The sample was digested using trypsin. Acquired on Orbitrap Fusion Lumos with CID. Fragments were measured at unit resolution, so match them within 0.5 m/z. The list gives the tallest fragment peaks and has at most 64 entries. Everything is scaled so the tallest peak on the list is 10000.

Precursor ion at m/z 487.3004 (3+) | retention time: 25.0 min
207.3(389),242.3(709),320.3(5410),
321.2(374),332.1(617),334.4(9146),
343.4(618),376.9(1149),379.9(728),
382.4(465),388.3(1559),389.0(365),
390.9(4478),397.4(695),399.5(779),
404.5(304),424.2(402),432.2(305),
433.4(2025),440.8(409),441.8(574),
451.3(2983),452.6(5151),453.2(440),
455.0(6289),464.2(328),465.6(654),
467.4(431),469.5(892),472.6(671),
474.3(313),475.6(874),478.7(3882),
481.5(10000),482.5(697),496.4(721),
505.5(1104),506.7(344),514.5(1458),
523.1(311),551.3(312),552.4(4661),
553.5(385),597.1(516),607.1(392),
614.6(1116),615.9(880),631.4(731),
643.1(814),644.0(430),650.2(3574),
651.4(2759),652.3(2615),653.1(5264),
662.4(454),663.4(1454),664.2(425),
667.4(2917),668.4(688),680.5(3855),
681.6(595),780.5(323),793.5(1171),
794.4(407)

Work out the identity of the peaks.
y1 +K[TMTpro] at 451.3, y2 +T at 552.4, y3 +Q at 680.5, y4 +L at 793.5, y4(2+) at 397.4, y6(2+) +PH at 514.5, b1 +[TMTpro]-Q at 433.4, b3 +PH at 667.4, b3(2+) at 334.4, b4 +L at 780.5, b4(2+) at 390.9, b5(2+) +Q at 455.0, y3-17 at 663.4, y4-18(2+) at 388.3, b6(2+) or y6-18(2+) at 505.5, precursor-18(3+) at 481.5, y2+i at 553.5, y3-17+i at 664.2, b3+i at 668.4, y3+i at 681.6, y4+i at 794.4

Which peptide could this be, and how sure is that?
  [TMTpro]-QPHLQTK[TMTpro] 99%